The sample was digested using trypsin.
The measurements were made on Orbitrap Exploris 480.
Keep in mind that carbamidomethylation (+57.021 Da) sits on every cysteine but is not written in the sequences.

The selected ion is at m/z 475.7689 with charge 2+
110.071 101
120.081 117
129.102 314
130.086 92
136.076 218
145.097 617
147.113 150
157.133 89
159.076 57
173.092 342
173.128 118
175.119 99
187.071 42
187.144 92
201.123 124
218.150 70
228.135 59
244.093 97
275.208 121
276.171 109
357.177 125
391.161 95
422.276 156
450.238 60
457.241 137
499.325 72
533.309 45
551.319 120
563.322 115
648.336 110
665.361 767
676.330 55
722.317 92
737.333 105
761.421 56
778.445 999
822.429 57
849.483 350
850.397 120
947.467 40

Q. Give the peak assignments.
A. 147.113 = y1 | 275.208 = y2 | 422.276 = y3 | 551.319 = y4 | 665.361 = y5 | 778.445 = y6 | 849.483 = y7 | 173.092 = b2 | 676.330 = b6 | 129.102 = y1-18 | 130.086 = y1-17 | 533.309 = y4-18 | 648.336 = y5-17 | 761.421 = y6-17 | 145.097 = a2 | 228.135 = IN internal | 244.093 = NE internal | 276.171 = FK internal | 357.177 = INE internal | 391.161 = NEF internal | 120.081 = Imm-F

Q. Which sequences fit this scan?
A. TAINEFKK, probability 0.99

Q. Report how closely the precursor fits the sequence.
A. Using the theoretical m/z of 475.7689, one obtains an error of 0.0 ppm.

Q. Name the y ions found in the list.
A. y1, y2, y3, y4, y5, y6 and y7.

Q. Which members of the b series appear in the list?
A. b2 and b6.